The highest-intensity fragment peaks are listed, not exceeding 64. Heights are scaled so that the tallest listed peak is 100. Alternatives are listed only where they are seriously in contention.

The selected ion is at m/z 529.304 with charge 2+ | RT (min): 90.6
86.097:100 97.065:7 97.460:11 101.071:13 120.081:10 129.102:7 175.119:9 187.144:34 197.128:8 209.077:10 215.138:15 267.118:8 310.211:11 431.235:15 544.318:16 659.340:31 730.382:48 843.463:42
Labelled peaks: {"175.119": "y1 +R", "431.235": "y5", "544.318": "y6 +I", "659.340": "y7 +D", "730.382": "y8 +A", "843.463": "y9 +L", "215.138": "b2 +LT", "197.128": "b2-H2O", "310.211": "b3-H2O", "187.144": "a2", "86.097": "immonium L/I"}
Rank 1: LTLADIAAGGR
Conf.: 0.99
Explained intensity: 83% | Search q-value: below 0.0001 | Source protein: Glutathione synthetase (CHLRE_17g708800v5, A0A2K3CPI0) | Residues: 248-258 | Precursor neutral mass: 1056.593 Da | Order not shown by the fragments: L1-T2, A7-G10

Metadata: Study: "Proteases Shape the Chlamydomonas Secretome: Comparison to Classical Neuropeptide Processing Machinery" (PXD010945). The sample is from Chlamydomonas reinhardtii. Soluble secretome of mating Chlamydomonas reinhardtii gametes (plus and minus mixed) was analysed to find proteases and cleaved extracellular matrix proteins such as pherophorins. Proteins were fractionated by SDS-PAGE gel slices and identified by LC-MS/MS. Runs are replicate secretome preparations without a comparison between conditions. Recorded for this sample: material: soluble secretome of mating gametes; extract: SDS-PAGE gel slice, tryptic digest. The peptides result from digestion with trypsin. Run on Orbitrap Fusion.